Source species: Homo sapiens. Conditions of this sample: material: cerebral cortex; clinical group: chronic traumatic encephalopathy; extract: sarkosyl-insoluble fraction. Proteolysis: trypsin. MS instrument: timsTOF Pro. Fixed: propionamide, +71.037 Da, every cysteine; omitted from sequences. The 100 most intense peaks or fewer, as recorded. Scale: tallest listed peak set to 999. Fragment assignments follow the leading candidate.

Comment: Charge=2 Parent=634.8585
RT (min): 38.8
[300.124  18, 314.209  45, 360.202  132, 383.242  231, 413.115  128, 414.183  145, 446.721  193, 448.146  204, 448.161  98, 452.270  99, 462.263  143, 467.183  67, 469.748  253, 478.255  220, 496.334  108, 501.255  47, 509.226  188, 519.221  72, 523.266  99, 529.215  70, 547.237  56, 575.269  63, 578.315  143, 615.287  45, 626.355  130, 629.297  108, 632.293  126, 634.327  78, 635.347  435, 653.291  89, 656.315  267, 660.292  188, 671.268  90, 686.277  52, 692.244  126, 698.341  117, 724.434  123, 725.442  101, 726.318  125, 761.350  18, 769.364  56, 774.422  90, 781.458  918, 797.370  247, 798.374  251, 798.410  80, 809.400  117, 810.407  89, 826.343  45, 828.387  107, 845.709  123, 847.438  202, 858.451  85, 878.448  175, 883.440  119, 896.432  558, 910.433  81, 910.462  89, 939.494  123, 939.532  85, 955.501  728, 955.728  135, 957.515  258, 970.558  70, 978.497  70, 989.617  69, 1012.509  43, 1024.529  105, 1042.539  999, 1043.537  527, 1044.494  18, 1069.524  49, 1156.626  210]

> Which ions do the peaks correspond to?
1042.539: y9
781.458: y7
955.501: y8
1043.537: y9 13C
656.315: b6-H2O
469.748: y8-NH3^2
383.242: y3
478.255: y8^2
578.315: y10^2
626.355: p-NH3^2
724.434: y6
496.334: y4
1024.529: y9-H2O
725.442: y6 13C
314.209: b3

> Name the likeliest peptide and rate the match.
{"ILSCGEVIHVK": 0.99}

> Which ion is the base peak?
At m/z 1042.539 the ion is y9, which denotes the last 9 residues (SCGEVIHVK), charge 1+.